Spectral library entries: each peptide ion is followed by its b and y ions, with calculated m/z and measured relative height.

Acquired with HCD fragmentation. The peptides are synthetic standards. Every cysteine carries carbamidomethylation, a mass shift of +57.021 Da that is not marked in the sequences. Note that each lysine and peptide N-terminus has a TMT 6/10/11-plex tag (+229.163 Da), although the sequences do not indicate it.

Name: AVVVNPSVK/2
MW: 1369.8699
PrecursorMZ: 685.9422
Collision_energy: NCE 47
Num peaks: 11
301.207 91 b1
376.276 38 y1
400.276 100 b2
475.344 14 y2
499.344 59 b3
562.376 8 y3
598.413 21 b4
659.429 32 y4
712.456 12 b5
773.472 6 y5
872.540 2 y6

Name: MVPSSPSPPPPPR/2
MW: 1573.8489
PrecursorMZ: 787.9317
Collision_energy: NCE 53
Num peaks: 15
175.119 16 y1
272.172 8 y2
361.211 100 b1
369.224 10 y3
460.279 54 b2
466.277 18 y4
557.332 1 b3
563.330 11 y5
644.364 10 b4
660.383 9 y6
731.396 11 b5
747.415 2 y7
844.468 2 y8
915.481 3 b7
1115.584 3 y11

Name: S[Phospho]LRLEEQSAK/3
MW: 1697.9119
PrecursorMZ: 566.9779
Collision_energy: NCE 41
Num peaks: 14
224.160 2 y2^2+
333.681 30 b3^2+
376.276 100 y1
390.223 2 b4^2+
397.169 14 b1
447.313 58 y2
454.744 4 b5^2+
534.345 74 y3
595.341 2 y8^2+
651.883 5 y9^2+
662.403 18 y4
791.446 10 y5
920.489 5 y6
1033.573 8 y7

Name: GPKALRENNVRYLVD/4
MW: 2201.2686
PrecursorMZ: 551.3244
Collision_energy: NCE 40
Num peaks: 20
134.045 60 y1
233.113 55 y2
287.192 25 b1
361.246 20 b6^3+
371.255 50 b3^2+
406.773 100 b4^2+
442.275 30 b8^3+
463.315 50 b5^2+
480.289 85 b9^3+
513.312 65 b10^3+
565.346 35 b11^3+
619.700 30 b12^3+
639.369 45 y14^3+
657.395 15 b13^3+
665.362 15 y5
764.430 30 y6
769.464 25 b10^2+
878.473 20 y7
992.516 15 y8
1121.559 15 y9

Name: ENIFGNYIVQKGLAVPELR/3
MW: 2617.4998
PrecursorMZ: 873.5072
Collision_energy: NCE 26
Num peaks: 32
175.119 79 y1
288.203 100 y2
359.213 37 b1
473.256 26 b2
514.298 58 y4
586.340 37 b3
606.387 21 y9^2+
613.367 11 y5
670.417 26 y10^2+
684.404 26 y6
719.951 32 y11^2+
733.408 32 b4
776.493 26 y12^2+
790.430 21 b5
797.488 11 y7
854.509 58 y8
883.006 32 b11^2+
904.473 47 b6
911.517 42 b12^2+
943.557 26 y15^2+
968.059 26 b13^2+
1003.577 68 b14^2+
1017.091 42 y16^2+
1053.112 79 b15^2+
1067.536 37 b7
1073.633 11 y17^2+
1130.654 37 y18^2+
1166.159 58 b17^2+
1180.620 26 b8
1222.701 47 b18^2+
1279.688 16 b9
1438.894 21 y11

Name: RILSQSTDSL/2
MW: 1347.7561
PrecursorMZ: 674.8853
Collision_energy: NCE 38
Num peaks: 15
132.102 6 y1
219.134 13 y2
334.161 1 y3
386.271 5 b1
414.269 7 b5^2+
457.785 9 b6^2+
508.309 7 b7^2+
565.822 100 b8^2+
609.338 16 b9^2+
612.439 4 b3
699.471 3 b4
827.530 4 b5
914.562 2 b6
1015.610 1 b7
1130.637 6 b8

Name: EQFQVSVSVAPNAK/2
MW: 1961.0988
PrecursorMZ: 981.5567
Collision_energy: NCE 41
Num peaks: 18
359.213 53 b1
376.276 66 y1
447.313 29 y2
487.271 65 b2
561.356 8 y3
634.340 38 b3
658.409 100 y4
729.446 31 y5
762.398 69 b4
828.514 5 y6
861.467 31 b5
915.546 11 y7
948.499 24 b6
1047.567 7 b7
1101.646 6 y9
1134.599 14 b8
1233.668 3 b9
1304.705 4 b10

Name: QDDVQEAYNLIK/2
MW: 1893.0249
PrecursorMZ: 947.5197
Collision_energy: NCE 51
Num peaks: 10
358.229 19 b1
376.276 16 y1
473.256 33 b2
489.360 5 y2
588.283 100 b3
602.444 1 y3
687.351 17 b4
815.410 15 b5
944.452 10 b6
1015.489 3 b7

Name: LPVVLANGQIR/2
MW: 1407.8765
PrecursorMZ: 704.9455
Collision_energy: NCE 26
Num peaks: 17
175.119 5 y1
343.254 88 b1
473.283 1 y4
533.822 7 y10^2+
539.375 3 b3
587.326 1 y5
638.444 5 b4
658.363 4 y6
751.528 4 b5
771.447 5 y7
822.565 3 b6
870.516 4 y8
936.608 1 b7
969.584 2 y9
1066.637 100 y10
1121.688 2 b9
1234.772 3 b10

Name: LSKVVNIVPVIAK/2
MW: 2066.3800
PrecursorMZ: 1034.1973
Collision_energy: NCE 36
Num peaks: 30
343.254 11 b1
376.276 44 y1
430.286 4 b2
447.313 42 y2
550.366 17 b6^2+
560.397 22 y3
606.908 23 b7^2+
656.442 39 b8^2+
659.465 2 y4
754.502 12 b10^2+
756.518 100 y5
787.544 27 b3
811.044 4 b11^2+
819.558 5 y11^2+
846.563 3 b12^2+
855.586 26 y6
863.074 15 y12^2+
886.613 28 b4
968.671 7 y7
985.681 31 b5
1082.714 18 y8
1099.724 42 b6
1181.782 16 y9
1212.808 56 b7
1280.850 5 y10
1311.876 73 b8
1507.998 10 b10
1621.082 7 b11
1692.119 4 b12
1725.140 3 y12

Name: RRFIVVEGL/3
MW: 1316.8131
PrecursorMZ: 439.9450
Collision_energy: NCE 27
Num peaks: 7
132.102 24 y1
189.123 26 y2
401.766 2 b4^2+
451.300 13 b5^2+
500.835 24 b6^2+
565.356 80 b7^2+
593.867 100 b8^2+

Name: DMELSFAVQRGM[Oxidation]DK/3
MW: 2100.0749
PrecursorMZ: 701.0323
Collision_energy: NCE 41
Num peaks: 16
345.197 70 b1
376.276 100 y1
476.238 28 b2
491.303 35 y2
605.280 92 b3
692.366 3 y10^2+
703.869 15 b10^2+
718.364 49 b4
732.379 4 b11^2+
805.396 83 b5
863.411 2 b13^2+
952.465 33 b6
1023.502 58 b7
1122.570 21 b8
1250.629 9 b9
1725.814 8 b13

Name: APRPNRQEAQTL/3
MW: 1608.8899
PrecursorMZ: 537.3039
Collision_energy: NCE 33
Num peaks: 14
132.102 46 y1
233.150 94 y2
277.684 100 b3^2+
301.207 28 b1
361.208 4 y3
383.232 6 b5^2+
461.283 26 b6^2+
525.312 16 b7^2+
589.833 24 b8^2+
625.352 40 b9^2+
655.352 22 y11^2+
689.381 36 b10^2+
739.905 8 b11^2+
1056.543 26 y9

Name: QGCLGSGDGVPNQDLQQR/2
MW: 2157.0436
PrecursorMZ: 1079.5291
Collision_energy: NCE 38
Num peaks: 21
175.119 33 y1
303.178 12 y2
358.229 50 b1
415.250 18 b2
431.236 9 y3
544.320 100 y4
575.281 51 b3
659.347 10 y5
688.365 21 b4
745.386 17 b5
787.406 6 y6
832.418 16 b6
889.440 5 b7
901.449 4 y7
998.501 63 y8
1004.467 64 b8
1061.488 48 b9
1154.591 84 y10
1160.557 42 b10
1326.640 6 y12
1470.693 10 y14